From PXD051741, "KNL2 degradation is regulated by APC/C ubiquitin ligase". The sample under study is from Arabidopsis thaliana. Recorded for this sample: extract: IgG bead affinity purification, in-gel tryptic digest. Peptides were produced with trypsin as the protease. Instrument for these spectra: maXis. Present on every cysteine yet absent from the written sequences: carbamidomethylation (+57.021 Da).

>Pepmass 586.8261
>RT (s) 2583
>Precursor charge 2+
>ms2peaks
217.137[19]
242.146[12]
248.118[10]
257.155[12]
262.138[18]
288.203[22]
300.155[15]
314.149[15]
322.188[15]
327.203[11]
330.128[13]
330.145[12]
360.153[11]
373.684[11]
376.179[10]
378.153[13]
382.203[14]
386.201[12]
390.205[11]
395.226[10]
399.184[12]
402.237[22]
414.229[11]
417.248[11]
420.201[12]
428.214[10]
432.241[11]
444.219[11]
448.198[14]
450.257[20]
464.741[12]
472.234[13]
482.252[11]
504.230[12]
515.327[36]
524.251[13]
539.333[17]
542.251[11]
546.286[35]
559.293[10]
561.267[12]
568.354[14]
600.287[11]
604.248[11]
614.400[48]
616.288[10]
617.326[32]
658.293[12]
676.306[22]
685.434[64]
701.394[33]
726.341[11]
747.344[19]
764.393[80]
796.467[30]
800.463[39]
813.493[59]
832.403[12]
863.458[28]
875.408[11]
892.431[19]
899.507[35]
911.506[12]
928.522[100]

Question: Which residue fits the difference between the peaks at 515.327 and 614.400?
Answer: Difference 99.073, in line with valine (V) (residue mass 99.068).

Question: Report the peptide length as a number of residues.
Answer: It contains 10 residues.

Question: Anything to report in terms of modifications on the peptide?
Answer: Nope.

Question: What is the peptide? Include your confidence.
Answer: MLDQAVQLVR [confident, 99%]

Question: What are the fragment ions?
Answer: {"217.137": "a2", "360.153": "b3", "428.214": "int LDQA", "515.327": "y4", "614.400": "y5", "685.434": "y6", "796.467": "y7-NH3", "813.493": "y7", "911.506": "y8-NH3", "928.522": "y8"}

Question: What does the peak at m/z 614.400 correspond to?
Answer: m/z 614.400 is assigned as y5, that is, the last 5 residues (VQLVR), charge 1+.